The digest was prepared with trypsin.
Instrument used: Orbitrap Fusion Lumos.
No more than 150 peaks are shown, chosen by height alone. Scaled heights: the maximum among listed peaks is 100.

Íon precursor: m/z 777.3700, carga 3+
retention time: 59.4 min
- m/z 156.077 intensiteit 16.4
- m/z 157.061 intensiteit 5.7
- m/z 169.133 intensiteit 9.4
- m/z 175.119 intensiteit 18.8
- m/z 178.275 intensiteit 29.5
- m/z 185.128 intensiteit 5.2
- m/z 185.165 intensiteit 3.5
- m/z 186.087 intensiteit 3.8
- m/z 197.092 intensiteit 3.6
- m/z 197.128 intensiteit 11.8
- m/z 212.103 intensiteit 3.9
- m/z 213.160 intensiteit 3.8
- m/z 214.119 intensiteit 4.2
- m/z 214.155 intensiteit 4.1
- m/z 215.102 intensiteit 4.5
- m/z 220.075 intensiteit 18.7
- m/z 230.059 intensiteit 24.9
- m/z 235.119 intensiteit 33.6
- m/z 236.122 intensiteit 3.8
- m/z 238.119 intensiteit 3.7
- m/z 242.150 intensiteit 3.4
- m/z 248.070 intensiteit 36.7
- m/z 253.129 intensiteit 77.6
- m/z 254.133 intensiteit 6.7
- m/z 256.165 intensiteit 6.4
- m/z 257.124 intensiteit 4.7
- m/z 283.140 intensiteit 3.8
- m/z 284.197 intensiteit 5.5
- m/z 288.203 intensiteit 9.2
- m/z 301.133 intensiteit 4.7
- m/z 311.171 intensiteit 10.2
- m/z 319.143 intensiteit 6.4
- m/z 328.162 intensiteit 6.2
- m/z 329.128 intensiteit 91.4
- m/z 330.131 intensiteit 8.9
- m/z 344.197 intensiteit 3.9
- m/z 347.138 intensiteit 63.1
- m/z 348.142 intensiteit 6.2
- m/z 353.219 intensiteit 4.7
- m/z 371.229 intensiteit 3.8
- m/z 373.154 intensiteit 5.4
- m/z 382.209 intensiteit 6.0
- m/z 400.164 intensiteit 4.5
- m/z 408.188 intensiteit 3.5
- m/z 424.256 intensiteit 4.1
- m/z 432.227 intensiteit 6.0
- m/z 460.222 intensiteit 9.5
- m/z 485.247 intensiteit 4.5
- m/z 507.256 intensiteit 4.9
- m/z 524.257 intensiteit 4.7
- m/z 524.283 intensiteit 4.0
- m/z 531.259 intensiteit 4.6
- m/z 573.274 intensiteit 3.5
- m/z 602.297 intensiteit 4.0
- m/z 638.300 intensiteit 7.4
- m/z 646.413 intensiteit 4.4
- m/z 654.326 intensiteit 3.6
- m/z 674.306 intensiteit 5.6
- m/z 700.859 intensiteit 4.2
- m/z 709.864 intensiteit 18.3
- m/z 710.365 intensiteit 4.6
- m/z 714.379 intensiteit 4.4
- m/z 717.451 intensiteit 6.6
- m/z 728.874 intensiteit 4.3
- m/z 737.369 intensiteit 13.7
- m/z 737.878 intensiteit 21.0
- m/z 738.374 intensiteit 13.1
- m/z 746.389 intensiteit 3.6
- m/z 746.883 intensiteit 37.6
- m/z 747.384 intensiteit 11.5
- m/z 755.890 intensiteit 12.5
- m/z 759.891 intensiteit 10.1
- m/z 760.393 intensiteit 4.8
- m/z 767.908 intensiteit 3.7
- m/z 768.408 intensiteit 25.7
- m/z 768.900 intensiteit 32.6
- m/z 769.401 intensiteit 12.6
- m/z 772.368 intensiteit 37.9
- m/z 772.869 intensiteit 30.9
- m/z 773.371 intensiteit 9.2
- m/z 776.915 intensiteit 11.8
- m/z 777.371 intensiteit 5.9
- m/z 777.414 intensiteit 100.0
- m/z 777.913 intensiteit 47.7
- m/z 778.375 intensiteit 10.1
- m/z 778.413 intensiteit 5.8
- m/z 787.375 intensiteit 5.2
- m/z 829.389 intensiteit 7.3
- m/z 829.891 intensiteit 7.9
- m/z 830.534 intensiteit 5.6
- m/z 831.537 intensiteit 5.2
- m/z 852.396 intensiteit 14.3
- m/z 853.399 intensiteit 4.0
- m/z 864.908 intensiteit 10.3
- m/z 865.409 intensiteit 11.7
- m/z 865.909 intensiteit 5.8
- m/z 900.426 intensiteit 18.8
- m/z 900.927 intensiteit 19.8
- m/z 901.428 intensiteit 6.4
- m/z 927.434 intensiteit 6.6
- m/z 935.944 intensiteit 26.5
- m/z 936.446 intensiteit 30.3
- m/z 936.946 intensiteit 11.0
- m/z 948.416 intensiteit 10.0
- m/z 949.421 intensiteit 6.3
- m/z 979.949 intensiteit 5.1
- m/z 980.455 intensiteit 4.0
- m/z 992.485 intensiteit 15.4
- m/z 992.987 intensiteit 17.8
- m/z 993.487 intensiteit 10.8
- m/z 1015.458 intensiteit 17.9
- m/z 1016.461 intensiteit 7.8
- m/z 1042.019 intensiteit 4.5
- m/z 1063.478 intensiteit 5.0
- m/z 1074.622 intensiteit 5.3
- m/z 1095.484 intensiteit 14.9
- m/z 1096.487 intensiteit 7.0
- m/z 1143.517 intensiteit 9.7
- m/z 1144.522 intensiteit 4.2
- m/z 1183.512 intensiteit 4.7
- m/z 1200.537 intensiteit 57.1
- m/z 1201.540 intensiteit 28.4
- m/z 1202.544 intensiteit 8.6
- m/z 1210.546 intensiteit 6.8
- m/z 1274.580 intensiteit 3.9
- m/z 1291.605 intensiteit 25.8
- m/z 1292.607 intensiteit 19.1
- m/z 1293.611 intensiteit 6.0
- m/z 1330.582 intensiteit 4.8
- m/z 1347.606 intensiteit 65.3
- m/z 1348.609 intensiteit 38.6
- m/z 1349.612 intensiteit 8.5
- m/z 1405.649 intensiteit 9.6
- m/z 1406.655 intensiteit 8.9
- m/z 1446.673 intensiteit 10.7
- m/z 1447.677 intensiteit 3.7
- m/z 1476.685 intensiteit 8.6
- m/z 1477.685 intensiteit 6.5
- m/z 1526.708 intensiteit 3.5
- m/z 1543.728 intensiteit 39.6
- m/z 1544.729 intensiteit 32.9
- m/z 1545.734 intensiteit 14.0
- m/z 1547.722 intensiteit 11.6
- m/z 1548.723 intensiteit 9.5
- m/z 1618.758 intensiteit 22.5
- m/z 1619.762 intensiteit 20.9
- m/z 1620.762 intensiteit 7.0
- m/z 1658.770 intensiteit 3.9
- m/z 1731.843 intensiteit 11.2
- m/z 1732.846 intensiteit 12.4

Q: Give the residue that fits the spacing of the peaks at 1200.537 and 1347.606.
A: The distance between the peaks is 147.069, which fits the residue mass of phenylalanine (F), 147.068.

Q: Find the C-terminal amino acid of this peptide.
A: H, that is, histidine.

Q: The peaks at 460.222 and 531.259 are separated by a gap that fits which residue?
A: The interval measures 71.037 and matches alanine (A), residue mass 71.037.

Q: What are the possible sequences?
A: C(cam)SVIAAANPVFGQYDVNRDPH, near certain

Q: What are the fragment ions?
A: b3-H2O at 329.13, y2 at 253.13, y11 at 1347.61, b3 at 347.14, y10 at 1200.54, y13 at 1543.73, y11 isotope at 1348.61, y13²⁺ at 772.37, b2 at 248.07, y2-H2O at 235.12, y13 isotope at 1544.73, y13²⁺ isotope at 772.87, y17²⁺ isotope at 936.45, y10 isotope at 1201.54, y17²⁺ at 935.94, b2-H2O at 230.06, y16²⁺ isotope at 900.93, y16²⁺ at 900.43, a2 at 220.08, y8 at 1015.46, y18²⁺ isotope at 992.99, y1 at 156.08, y18²⁺ at 992.49, y7 at 852.40, y13 2nd isotope at 1545.73, y6 at 737.37, y6 isotope at 738.37, int PV at 197.13, y15²⁺ isotope at 865.41, y17²⁺ 2nd isotope at 936.95, y18²⁺ 2nd isotope at 993.49, y12 at 1446.67, y15²⁺ at 864.91, int NPV at 311.17, y9 at 1143.52, b4 at 460.22, int PV-CO at 169.13, y13²⁺ 2nd isotope at 773.37, b3-H2O isotope at 330.13, y10 2nd isotope at 1202.54, y11 2nd isotope at 1349.61, y14²⁺ isotope at 829.89, y8 isotope at 1016.46, y5 at 638.30, y14²⁺ at 829.39, y2 isotope at 254.13, y17-NH3²⁺ at 927.43, y16²⁺ 2nd isotope at 901.43, int IAA at 256.17, a3 at 319.14, int AAAN at 328.16, b3 isotope at 348.14, int ANPV at 382.21, a4 at 432.23, p³⁺ at 777.37, y15²⁺ 2nd isotope at 865.91, y11²⁺ at 674.31, int VIA at 284.20, int IA at 185.13, b8 at 787.38, y11-NH3 at 1330.58, y10-NH3 at 1183.51, y4 at 524.26, int AAN at 257.12, b5 at 531.26, int DVNR at 485.25, y19²⁺ at 1042.02, int DV at 215.10, int VN at 214.12, y9 isotope at 1144.52, y7 isotope at 853.40, b6 at 602.30, int PVF at 344.20, int NP at 212.10, int AN at 186.09, y2-H2O isotope at 236.12, int VI at 213.16, int SVIA at 371.23, int ANP at 283.14, y12 isotope at 1447.68, y13-NH3 at 1526.71, int VI-CO at 185.17